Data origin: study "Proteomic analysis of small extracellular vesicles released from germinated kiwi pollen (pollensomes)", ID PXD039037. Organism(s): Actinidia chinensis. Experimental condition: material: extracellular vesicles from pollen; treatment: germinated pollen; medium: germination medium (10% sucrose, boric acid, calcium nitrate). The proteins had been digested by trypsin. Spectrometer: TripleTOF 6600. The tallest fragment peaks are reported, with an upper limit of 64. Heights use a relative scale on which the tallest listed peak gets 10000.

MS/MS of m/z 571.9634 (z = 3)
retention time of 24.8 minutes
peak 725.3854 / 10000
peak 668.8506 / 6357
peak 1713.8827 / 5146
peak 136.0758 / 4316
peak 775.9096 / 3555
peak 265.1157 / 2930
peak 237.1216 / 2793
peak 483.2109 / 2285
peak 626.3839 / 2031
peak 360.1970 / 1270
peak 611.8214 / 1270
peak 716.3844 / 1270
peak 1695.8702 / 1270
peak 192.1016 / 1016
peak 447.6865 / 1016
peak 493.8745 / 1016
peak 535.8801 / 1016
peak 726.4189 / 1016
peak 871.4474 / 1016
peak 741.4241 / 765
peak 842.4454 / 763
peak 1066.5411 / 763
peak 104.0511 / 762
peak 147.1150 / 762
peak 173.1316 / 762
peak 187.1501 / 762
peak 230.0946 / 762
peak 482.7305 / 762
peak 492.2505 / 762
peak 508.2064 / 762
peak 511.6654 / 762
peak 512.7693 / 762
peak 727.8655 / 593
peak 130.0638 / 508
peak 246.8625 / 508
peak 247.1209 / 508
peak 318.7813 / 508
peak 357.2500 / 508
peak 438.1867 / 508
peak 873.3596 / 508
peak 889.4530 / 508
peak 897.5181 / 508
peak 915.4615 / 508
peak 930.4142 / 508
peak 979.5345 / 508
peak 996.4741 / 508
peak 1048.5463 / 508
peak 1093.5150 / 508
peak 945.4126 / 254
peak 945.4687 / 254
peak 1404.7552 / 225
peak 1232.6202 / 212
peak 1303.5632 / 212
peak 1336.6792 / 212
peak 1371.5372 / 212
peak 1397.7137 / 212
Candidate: YTINGVSHTDAPTPLK [confident]
Chemical formula: C76H120N20O25 | Calculated mass: 1712.8733 Da | Bond coverage: 11 of 15 | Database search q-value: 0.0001 | Protein match: L-ascorbate oxidase (CEY00_Acc15057, A0A2R6QTP5) | Protein's organism: Actinidia chinensis | Observed mass: 1712.868 Da
Ions assigned: 136.0758 -> Imm-Y | 147.1150 -> y1 | 237.1216 -> a2 | 265.1157 -> b2 | 357.2500 -> y3 | 360.1970 -> b3-H2O | 492.2505 -> b4 | 611.8214 -> y12²⁺ | 626.3839 -> y6 | 668.8506 -> y13²⁺ | 716.3844 -> y14-H2O²⁺ | 725.3854 -> y14²⁺ | 741.4241 -> y7 | 775.9096 -> y15²⁺ | 842.4454 -> y8 | 979.5345 -> y9 | 1048.5463 -> y10-H2O | 1066.5411 -> y10 | 1336.6792 -> y13 | 1713.8827 -> p